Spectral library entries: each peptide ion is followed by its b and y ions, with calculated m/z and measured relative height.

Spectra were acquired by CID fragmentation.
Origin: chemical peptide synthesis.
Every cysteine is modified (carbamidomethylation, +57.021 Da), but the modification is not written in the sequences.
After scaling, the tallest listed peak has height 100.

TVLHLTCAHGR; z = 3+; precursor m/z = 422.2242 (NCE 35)
175.119 1 y1
185.103 1 y3 2+
201.123 13 b2
220.622 1 y4 2+
226.137 1 b4 2+
232.140 3 y2
300.637 2 y5 2+
314.207 2 b3
333.203 1 b6 2+
351.161 6 y6 2+
369.199 4 y3
407.703 13 y7 2+
413.218 12 b7 2+
440.236 5 y4
448.737 1 b8 2+
451.266 2 b4
476.233 22 y8 2+
517.266 3 b9 2+
532.775 100 y9 2+
564.350 2 b5
582.309 5 y10 2+
600.267 3 y5
665.398 1 b6
701.315 4 y6
814.399 4 y7
825.429 1 b7
896.466 1 b8

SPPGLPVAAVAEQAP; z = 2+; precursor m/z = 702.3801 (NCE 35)
282.145 2 b3
315.166 5 y3
339.166 2 b4
444.209 11 y4
452.250 34 b5
515.246 31 y5
549.303 72 b6
614.314 53 y6
648.372 58 b7
685.352 79 y7
719.409 15 b8
756.389 14 y8
790.446 45 b9
855.457 61 y9
889.514 100 b10
952.510 49 y10
960.551 38 b11
1065.594 4 y11
1089.594 17 b12
1122.615 1 y12
1217.652 38 b13
1219.668 50 y13
1288.690 80 b14
1316.721 1 y14

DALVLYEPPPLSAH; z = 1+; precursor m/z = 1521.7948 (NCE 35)
427.230 1 y4
512.308 1 b5
524.283 3 y5
621.336 9 y6
675.371 1 b6
718.388 100 y7
804.414 1 b7
847.431 2 y8
901.467 1 b8
998.519 1 b9
1010.494 3 y9
1095.572 1 b10
1123.578 6 y10
1208.656 2 b11
1222.647 3 y11
1295.688 3 b12
1335.731 2 y12
1366.725 8 b13
1406.768 10 y13

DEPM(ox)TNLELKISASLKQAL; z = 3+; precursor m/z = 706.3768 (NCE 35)
203.139 1 y2
230.150 1 y4 2+
245.077 6 b2
330.208 1 y6 2+
331.198 1 y3
342.130 1 b3
409.243 1 y8 2+
459.293 5 y4
489.165 2 b4
529.832 5 y10 2+
572.377 8 y5
586.374 6 y11 2+
590.213 3 b5
594.284 6 b10 2+
650.826 16 b11 2+
650.895 16 y12 2+
659.409 13 y6
694.342 19 b12 2+
707.437 1 y13 2+
729.861 3 b13 2+
730.446 10 y7
764.459 6 y14 2+
814.983 6 y15 2+
817.340 17 b7
817.478 17 y8
829.919 5 b15 2+
888.500 13 y16 2+
893.966 5 b16 2+
930.562 5 y9
937.027 100 y17 2+
946.382 6 b8
957.996 10 b17 2+
993.514 47 b18 2+
1001.548 1 y18 2+
1058.657 1 y10
1059.466 3 b9
1171.741 1 y11
1187.561 2 b10
1300.645 1 b11
1300.783 1 y12
1387.677 1 b12
1413.868 1 y13
1458.714 1 b13
1545.746 1 b14
1628.958 1 y15
1658.831 1 b15

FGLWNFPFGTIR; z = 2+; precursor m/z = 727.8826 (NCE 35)
205.097 1 b2
288.203 3 y2
318.181 5 b3
389.251 3 y3
419.235 1 y7 2+
446.272 6 y4
476.256 7 y8 2+
504.261 11 b4
569.296 8 y9 2+
593.341 7 y5
618.303 9 b5
625.838 9 y10 2+
654.348 5 y11 2+
690.393 100 y6
765.372 11 b6
837.462 46 y7
862.425 2 b7
951.505 38 y8
1009.493 4 b8
1066.515 1 b9
1137.584 15 y9
1167.562 1 b10
1250.668 1 y10
1280.646 2 b11
1307.690 1 y11

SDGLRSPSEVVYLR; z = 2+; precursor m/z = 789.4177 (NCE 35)
260.088 1 b3
288.203 1 y2
357.182 1 b7 2+
373.172 1 b4
433.243 1 y7 2+
451.266 1 y3
465.220 1 b9 2+
514.754 1 b10 2+
525.285 1 y9 2+
529.273 2 b5
550.335 1 y4
564.288 1 b11 2+
603.336 1 y10 2+
616.305 1 b6
645.820 1 b12 2+
649.403 3 y5
659.878 1 y11 2+
688.388 100 y12 2+
702.362 1 b13 2+
713.358 1 b7
778.446 1 y6
800.390 1 b8
865.478 1 y7
929.432 3 b9
962.531 6 y8
1028.501 2 b10
1049.563 6 y9
1127.569 3 b11
1205.664 1 y10
1290.632 1 b12
1318.748 1 y11
1375.769 1 y12
1403.717 2 b13

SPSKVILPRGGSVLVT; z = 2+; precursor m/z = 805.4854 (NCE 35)
272.124 1 b3
332.218 1 y3
400.219 6 b4
431.286 1 y4
443.261 1 y9 2+
489.808 1 b9 2+
499.287 13 b5
518.318 1 y5
518.319 1 b10 2+
546.830 1 b11 2+
556.345 1 y11 2+
575.340 1 y6
590.346 1 b12 2+
612.372 13 b6
632.361 1 y7
639.880 11 b13 2+
669.927 6 y13 2+
696.422 24 b14 2+
713.443 7 y14 2+
725.456 26 b7
745.956 100 b15 2+
761.969 1 y15 2+
788.462 5 y8
822.508 1 b8
885.515 43 y9
978.609 2 b9
998.599 26 y10
1035.631 1 b10
1092.652 1 b11
1111.683 35 y11
1179.684 1 b12
1210.752 17 y12
1278.753 2 b13
1338.847 1 y13
1391.837 2 b14
1425.879 2 y14
1490.905 1 b15

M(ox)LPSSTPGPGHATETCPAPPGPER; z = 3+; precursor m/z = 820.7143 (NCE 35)
261.127 10 b2
278.148 1 y5 2+
304.162 1 y2
326.674 6 y6 2+
358.180 3 b3
362.193 3 y7 2+
401.214 2 y3
410.719 7 y8 2+
445.212 3 b4
458.236 3 y4
490.735 5 y9 2+
532.244 3 b5
539.753 3 b11 2+
541.258 3 y10 2+
555.289 8 y5
575.271 2 b12 2+
625.795 3 b13 2+
633.291 11 b6
652.341 36 y6
656.304 4 y12 2+
690.317 9 b14 2+
691.822 6 y13 2+
723.378 5 y7
730.344 6 b7
760.352 3 y14 2+
787.365 7 b8
788.862 26 y15 2+
865.899 6 y17 2+
884.418 1 b9
904.901 23 b18 2+
914.426 100 y18 2+
941.440 2 b10
964.950 22 y19 2+
980.462 6 y9
1008.466 17 y20 2+
1030.464 1 b21 2+
1051.982 14 y21 2+
1078.499 3 b11
1078.991 3 b22 2+
1081.510 4 y10
1143.512 5 b23 2+
1149.536 2 b12
1157.050 4 y23 2+
1210.552 2 y11
1250.583 2 b13
1311.600 2 y12
1379.626 2 b14
1382.637 1 y13
1480.674 1 b15
1640.704 2 b16
1808.794 1 b18
1827.844 1 y18